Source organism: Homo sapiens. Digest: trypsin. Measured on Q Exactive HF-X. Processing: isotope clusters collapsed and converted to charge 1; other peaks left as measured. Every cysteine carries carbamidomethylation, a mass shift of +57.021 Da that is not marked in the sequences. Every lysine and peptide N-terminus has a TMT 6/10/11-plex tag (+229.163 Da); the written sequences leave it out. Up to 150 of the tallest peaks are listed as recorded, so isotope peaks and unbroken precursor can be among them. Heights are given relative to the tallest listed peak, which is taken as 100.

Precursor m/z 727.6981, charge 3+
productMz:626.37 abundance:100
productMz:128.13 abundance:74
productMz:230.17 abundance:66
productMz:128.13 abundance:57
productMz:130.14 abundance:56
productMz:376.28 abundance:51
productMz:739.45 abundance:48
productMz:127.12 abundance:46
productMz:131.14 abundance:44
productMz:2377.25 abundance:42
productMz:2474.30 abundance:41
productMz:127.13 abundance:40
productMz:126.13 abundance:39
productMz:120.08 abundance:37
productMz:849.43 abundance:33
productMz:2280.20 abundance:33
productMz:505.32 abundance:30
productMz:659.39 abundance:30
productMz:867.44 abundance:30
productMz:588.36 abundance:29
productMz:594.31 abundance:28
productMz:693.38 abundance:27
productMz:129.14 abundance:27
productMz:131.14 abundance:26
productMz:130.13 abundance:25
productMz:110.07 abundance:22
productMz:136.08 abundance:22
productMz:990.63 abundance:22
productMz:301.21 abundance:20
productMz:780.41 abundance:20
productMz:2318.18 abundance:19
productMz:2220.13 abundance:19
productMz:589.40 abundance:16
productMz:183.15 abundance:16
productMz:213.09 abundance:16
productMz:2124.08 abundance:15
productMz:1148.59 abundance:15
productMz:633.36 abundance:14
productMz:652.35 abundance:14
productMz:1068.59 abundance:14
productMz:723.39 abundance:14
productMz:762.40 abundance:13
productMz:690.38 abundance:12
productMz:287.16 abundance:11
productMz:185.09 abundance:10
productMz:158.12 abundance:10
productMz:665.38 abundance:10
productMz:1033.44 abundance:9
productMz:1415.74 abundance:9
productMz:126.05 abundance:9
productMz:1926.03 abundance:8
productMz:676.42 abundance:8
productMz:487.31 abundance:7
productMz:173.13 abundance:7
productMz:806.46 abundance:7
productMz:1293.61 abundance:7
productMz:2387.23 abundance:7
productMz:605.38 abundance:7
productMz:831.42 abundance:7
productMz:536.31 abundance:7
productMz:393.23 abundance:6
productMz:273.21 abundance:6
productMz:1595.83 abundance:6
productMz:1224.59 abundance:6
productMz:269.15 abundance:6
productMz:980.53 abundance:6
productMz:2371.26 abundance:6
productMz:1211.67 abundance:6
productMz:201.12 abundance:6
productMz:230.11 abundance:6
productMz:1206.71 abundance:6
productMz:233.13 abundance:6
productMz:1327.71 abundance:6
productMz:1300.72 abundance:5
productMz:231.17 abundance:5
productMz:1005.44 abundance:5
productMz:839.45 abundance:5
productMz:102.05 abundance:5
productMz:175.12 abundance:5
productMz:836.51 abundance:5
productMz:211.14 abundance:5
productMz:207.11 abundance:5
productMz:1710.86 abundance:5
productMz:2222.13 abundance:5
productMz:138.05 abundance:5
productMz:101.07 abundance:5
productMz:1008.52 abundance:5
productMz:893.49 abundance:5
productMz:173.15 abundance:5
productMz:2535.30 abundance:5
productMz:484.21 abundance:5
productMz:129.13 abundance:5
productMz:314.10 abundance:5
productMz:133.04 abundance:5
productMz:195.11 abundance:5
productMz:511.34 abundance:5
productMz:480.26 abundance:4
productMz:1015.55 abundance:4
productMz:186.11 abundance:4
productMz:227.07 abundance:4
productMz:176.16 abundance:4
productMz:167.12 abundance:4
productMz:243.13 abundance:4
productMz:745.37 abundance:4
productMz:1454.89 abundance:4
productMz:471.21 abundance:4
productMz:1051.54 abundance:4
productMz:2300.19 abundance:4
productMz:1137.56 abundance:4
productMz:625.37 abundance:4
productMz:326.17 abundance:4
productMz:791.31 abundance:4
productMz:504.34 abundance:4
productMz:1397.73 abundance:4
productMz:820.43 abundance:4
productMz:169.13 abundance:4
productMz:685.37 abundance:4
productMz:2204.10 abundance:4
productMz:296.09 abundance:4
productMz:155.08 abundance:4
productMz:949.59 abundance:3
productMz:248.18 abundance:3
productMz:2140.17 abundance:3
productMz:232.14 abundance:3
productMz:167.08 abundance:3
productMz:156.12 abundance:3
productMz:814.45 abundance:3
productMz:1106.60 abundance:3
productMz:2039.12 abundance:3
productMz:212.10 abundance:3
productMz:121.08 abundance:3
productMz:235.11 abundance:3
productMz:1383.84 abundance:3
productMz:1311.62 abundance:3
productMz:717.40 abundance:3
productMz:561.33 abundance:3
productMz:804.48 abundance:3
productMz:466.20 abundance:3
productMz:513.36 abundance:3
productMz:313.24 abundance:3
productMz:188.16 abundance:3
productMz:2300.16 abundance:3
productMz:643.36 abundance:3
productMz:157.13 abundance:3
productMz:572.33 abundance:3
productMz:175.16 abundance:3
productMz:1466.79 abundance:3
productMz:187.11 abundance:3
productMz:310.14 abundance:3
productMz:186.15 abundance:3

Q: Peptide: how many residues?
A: Length: 15 residues.

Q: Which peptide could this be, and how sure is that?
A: YSNVSSIEDSFAM[+15.9949]EK - 0.99

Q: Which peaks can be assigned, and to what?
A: 128.13 reporter; 230.17 tag ion; 128.13 reporter; 130.14 reporter; 376.28 y1+; 127.12 reporter; 131.14 reporter; 127.13 reporter; 126.13 reporter; 120.08 F immonium; 849.43 b6-H2O+; 505.32 y2+; 659.39 y4-CH4SO+; 867.44 b6+; 588.36 y3-CH4SO+; 594.31 b3+; 693.38 b4+; 129.14 reporter; 131.14 reporter; 130.13 reporter; 136.08 Y immonium; 780.41 b5+; 652.35 y3+; 723.39 y4+; 762.40 b5-H2O+; 665.38 a4+; 487.31 y2-H2O+; 806.46 y5-CH4SO+; 1293.61 b10-H2O+; 393.23 b1+; 1224.59 b9+; 980.53 b7+; 231.17 tag ion iso1; 839.45 a6+; 102.05 E immonium; 1008.52 y7-CH4SO+; 893.49 y6-CH4SO+; 129.13 reporter; 480.26 b2+; 1137.56 y8-CH4SO+; 121.08 F immonium iso1; 1311.62 b10+